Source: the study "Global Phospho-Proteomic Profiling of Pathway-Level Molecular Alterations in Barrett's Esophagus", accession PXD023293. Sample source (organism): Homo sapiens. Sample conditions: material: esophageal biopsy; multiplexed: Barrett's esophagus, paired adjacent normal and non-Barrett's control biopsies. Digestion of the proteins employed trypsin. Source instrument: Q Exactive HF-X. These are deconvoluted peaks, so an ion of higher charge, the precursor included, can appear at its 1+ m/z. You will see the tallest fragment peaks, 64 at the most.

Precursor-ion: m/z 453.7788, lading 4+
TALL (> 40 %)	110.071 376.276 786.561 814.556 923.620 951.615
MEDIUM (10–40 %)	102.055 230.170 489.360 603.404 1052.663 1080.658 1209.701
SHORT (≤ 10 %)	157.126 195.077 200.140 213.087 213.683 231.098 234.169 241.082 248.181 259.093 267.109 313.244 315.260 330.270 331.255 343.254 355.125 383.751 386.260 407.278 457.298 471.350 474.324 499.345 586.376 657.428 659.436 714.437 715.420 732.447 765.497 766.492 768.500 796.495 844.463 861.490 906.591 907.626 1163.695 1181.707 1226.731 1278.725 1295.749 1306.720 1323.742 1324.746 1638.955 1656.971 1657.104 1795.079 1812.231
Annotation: 376.276: y1 | 489.360: y2 | 603.404: y3 | 732.447: y4 | 861.490: y5 | 343.254: b1 | 457.298: b2 | 814.556: b3 | 951.615: b4 | 1080.658: b5 | 1209.701: b6 | 1323.742: b7 | 471.350: y2-H2O | 586.376: y3-NH3 | 714.437: y4-H2O | 715.420: y4-NH3 | 844.463: y5-NH3 | 1306.720: b7-NH3 | 315.260: a1 | 786.561: a3 | 923.620: a4 | 1052.663: a5 | 1181.707: a6 | 1295.749: a7 | 231.098: int. EE-CO | 241.082: int. EE-H2O | 259.093: int. EE | 267.109: int. HE | 102.055: imm(E) | 110.071: imm(H) | 230.170: intact tag | 1324.746: b7 M+1
Best hit: [TMT6plex]-LNK[TMT6plex]HEENLK[TMT6plex]
Reliability: 99%
Elemental formula: C72[13C]12H141N18[15N]3O22 | Theoretical neutral mass: 1811.0874 Da | Mass error: -0.7 ppm | Bond coverage: 8 of 8 | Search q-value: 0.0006 | Protein: Large ribosomal subunit protein uL29 (RPL35, P42766) | Measured neutral mass: 1811.086 Da | Order not fixed by the main ion series: none